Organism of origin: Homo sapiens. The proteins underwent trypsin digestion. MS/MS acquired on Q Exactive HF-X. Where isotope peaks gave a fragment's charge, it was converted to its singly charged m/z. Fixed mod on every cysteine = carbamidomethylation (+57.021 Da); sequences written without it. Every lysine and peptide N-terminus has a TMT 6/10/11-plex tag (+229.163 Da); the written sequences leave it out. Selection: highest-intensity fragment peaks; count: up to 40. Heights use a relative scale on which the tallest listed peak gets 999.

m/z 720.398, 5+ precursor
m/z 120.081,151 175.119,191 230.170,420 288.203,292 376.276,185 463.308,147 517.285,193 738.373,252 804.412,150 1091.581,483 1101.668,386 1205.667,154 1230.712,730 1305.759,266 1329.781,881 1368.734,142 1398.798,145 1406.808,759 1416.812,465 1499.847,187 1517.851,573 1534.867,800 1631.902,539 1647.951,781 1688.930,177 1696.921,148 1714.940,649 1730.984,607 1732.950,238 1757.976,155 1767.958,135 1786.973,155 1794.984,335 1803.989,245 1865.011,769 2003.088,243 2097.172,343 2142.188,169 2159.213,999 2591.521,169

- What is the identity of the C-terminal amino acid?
  R (arginine).

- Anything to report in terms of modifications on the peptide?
  Yes, it carries oxidation on M14.

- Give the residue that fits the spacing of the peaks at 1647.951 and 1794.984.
  The distance between the peaks is 147.033, which fits the residue mass of methionine (M) with oxidation, 147.035.

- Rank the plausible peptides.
  SAELNKEVSTNTAM[+15.9949]IQTSKTEITELR
Confidence: 99%
Could also be: none found

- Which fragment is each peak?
  1329.781 → b(8)
1534.867 → y(11)
1647.951 → y(12)
1406.808 → y(10)
1230.712 → b(7)
1714.940 → b(12)-H2O
1730.984 → y(13)-CH4SO
1517.851 → b(10)
1631.902 → b(11)
1091.581 → y(17)++
1416.812 → b(9)
230.170 → intact tag
1101.668 → b(6)
1794.984 → y(13)
288.203 → y(2)
1305.759 → y(9)
1803.989 → b(13)
1732.950 → b(12)
517.285 → b(3)
175.119 → y(1)
1499.847 → b(10)-H2O
1786.973 → b(13)-NH3
1398.798 → b(9)-H2O

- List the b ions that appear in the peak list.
  b3, b6, b7, b8, b9, b10, b11, b12 and b13.

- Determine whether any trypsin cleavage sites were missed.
  2, namely after K6 and K19.